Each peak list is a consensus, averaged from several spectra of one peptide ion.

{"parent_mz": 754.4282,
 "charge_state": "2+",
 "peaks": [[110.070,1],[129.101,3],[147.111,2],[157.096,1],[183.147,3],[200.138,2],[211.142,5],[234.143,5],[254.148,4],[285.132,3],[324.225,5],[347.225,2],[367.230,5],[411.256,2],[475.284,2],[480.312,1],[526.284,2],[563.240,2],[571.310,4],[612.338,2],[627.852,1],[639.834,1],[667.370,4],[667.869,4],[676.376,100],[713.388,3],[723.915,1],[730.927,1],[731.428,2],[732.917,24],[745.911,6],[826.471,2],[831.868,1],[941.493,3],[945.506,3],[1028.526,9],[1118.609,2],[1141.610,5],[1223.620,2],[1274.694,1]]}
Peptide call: RPIISWSRLDHK 98%
Chemical formula: C68H110N22O17; Bonds covered: 6 of 11; Protein: Protogenin (Prtg, Q2EY15); Residues: 257-268; Organism: Mus musculus
Ions assigned:
110.070 imm. H
129.101 y1-H2O
147.111 y1
183.147 PI-CO internal
211.142 PI internal
324.225 PII internal
411.256 PIIS internal
571.310 y9++
627.852 y10++
667.370 y11-H2O++
667.869 y11-NH3++
676.376 y11++
745.911 precursor-NH3++
941.493 y7
1028.526 y8
1141.610 y9

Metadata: Organism of origin: Mus musculus. Which fragmentation method? HCD.